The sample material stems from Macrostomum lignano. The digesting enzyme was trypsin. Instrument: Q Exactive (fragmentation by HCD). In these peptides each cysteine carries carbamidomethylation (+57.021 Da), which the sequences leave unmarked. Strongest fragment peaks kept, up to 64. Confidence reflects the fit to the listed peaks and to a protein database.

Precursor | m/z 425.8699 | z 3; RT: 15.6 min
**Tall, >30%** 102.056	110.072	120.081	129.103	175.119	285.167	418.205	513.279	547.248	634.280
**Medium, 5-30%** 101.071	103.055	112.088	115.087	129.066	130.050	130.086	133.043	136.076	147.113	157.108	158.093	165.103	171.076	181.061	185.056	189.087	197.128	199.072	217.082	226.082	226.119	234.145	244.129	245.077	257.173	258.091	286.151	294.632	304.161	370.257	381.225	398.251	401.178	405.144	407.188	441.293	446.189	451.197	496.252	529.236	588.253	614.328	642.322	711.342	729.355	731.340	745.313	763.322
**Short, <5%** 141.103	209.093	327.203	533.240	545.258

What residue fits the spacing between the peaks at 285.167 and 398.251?
For a gap of 113.084, the match is leucine or isoleucine (L/I), with residue mass 113.084.

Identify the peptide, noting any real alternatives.
RQLDESENER (confidence 99%)

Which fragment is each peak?
  101.071 imm Q
  102.056 imm E
  112.088 imm R-NH3
  157.108 y(1)-H2O
  158.093 y(1)-NH3
  175.119 y(1)
  189.087 int. ES-CO
  199.072 int. ES-H2O
  217.082 int. ES
  245.077 int. DE
  257.173 a(2)
  285.167 b(2)
  286.151 y(2)-H2O
  304.161 y(2)
  370.257 a(3)
  381.225 b(3)-NH3
  398.251 b(3)
  401.178 y(3)-NH3
  418.205 y(3)
  496.252 b(4)-NH3
  513.279 b(4)
  529.236 y(4)-H2O
  547.248 y(4)
  614.328 a(5)
  634.280 y(5)
  642.322 b(5)
  711.342 b(6)-H2O
  729.355 b(6)
  745.313 y(6)-H2O
  763.322 y(6)
Another precursor seems to contribute: VDKSDPTKPCE (3+, m/z 425.87): y(3) 405.144, y(4) 533.240, b(5) 545.258, y(6) 731.340